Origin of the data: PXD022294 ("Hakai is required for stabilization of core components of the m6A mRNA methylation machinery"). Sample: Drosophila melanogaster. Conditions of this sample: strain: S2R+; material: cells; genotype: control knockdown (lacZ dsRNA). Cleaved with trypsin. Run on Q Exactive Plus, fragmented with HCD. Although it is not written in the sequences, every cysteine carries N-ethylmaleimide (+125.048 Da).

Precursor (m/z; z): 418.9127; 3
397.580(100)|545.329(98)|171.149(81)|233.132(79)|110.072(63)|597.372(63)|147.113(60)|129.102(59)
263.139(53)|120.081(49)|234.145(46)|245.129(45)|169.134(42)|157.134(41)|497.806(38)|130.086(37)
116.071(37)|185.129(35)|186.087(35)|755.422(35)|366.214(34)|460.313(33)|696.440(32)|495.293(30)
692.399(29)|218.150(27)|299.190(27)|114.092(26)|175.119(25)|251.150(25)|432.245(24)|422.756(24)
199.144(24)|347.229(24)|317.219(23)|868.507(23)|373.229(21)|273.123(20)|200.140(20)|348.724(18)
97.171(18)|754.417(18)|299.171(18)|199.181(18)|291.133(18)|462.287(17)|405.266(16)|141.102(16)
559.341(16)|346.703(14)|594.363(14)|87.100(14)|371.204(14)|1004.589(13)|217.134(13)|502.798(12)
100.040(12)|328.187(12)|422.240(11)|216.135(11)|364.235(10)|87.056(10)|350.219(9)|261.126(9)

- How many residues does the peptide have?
  A total of 11 residues.

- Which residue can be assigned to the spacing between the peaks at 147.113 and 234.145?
  The separation is 87.032, consistent with serine (S) at residue mass 87.032.

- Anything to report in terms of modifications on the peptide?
  Yes, this peptide carries oxidation on M1.

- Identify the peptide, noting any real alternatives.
  M[Oxidation]IANIVHLISK
Probability correct: 0.99

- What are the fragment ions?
  87.056: Imm-N
110.072: Imm-H
129.102: y1-H2O
130.086: y1-NH3
147.113: y1
216.135: y2-H2O
233.132: a2
234.145: y2
261.126: b2
299.171: internal IAN
299.190: y5++
347.229: y3
348.724: y6++
350.219: internal IVH
364.235: internal HLI
397.580: prec-CH4SO+++
405.266: y7++
460.313: y4
462.287: y8++
495.293: b5-CH4SO
497.806: y9++
594.363: b6-CH4SO
597.372: y5
696.440: y6

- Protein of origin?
  Putative ATP-dependent RNA helicase DHX57 (Dmel\CG1582, Q9VZ55), residues 1276 to 1286.

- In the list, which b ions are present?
  b2.